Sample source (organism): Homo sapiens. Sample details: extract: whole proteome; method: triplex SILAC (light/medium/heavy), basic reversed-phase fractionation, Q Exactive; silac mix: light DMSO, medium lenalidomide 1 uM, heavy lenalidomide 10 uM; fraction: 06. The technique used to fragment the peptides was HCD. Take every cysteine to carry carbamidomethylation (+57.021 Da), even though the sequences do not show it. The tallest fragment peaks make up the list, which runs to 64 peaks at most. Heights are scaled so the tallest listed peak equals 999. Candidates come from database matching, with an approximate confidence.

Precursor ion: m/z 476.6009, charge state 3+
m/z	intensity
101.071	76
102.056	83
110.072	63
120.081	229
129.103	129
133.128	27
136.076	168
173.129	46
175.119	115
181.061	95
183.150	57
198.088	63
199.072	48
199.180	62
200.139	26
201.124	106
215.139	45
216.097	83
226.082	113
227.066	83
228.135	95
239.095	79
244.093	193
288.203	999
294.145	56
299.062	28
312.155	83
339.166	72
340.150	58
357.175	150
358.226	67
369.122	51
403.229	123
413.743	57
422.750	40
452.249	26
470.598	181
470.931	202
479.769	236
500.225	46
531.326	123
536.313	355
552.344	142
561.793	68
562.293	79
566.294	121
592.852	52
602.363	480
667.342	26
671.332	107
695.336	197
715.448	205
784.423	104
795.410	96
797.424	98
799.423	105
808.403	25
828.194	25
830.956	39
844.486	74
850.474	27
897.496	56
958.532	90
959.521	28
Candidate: QDILNEIAKDIR
Chance of being right: 0.99
PTMs: none | Formula: C61H106N18O21 | Theoretical neutral mass: 1426.7780 Da | Error: +2.0 ppm | Share of listed intensity explained: 68% | Bonds covered: 10 of 11
Annotation:
288.203,y2
602.363,y5
536.313,y9(2+)
479.769,y8(2+)
715.448,y6
470.931,p-H2O(3+) isotope
695.336,b6-H2O
244.093,b2
470.598,p-H2O(3+)
357.175,b3
403.229,y3
531.326,y4
566.294,b5-H2O
175.119,y1
226.082,b2-H2O
228.135,LN internal
958.532,y8
227.066,b2-NH3
216.097,a2
102.056,immonium E
562.293,b10-H2O(2+) isotope
101.071,a1
844.486,y7
339.166,b3-H2O
561.793,b10-H2O(2+)
358.226,y6(2+)
340.150,b3-NH3
413.743,y7-H2O(2+)
592.852,y10(2+)
422.750,y7(2+)
200.139,AK internal
452.249,b4-H2O